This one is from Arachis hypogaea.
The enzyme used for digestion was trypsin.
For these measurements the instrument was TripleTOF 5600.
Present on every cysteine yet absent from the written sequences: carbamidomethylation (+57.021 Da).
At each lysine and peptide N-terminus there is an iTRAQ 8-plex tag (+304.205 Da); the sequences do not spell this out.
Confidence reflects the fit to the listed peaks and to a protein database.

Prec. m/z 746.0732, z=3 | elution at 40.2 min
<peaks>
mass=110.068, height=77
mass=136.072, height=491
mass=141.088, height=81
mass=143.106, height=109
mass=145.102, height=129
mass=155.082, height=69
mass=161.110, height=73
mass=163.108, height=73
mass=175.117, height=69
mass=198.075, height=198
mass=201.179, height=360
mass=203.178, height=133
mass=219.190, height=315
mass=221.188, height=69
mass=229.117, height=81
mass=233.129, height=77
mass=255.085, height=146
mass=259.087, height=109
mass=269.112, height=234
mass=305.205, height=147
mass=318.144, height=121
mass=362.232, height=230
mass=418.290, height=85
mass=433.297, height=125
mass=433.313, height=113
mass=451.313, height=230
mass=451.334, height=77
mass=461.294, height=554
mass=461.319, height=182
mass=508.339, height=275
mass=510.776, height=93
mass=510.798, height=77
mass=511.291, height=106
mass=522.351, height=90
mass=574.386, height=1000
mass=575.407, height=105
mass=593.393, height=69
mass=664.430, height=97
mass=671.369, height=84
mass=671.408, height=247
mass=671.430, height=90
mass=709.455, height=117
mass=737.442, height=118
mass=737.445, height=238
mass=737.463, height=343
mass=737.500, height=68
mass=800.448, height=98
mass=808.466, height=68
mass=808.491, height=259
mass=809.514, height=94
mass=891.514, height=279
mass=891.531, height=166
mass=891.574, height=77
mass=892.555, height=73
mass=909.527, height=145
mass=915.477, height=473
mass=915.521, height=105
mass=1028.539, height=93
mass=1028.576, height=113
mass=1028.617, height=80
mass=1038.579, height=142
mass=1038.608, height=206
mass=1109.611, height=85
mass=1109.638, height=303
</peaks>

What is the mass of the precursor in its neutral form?
Neutral mass = 3 × (m/z − 1.00728) = 2235.198 Da.

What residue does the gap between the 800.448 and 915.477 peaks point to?
Between the peaks lies a gap of 115.029, matching asparagine (N) with deamidation, for which the residue mass is 115.027.

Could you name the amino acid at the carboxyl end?
K, lysine.

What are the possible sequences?
GVLYATEAVLN[Deamidated]EYGK
How sure: 98%
Not ruled out: nothing close

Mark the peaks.
mz,ion
229.117,internal LN[Deamidated]
362.232,b1
433.313,a2
451.313,y1
461.294,b2
508.339,y2
574.386,b3
671.408,y3
709.455,a4
737.445,b4
800.448,y4
808.491,b5
891.531,b6-H2O
909.527,b6
915.477,y5
1028.539,y6
1038.579,b7
1109.611,b8

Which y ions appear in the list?
y1, y2, y3, y4, y5 and y6.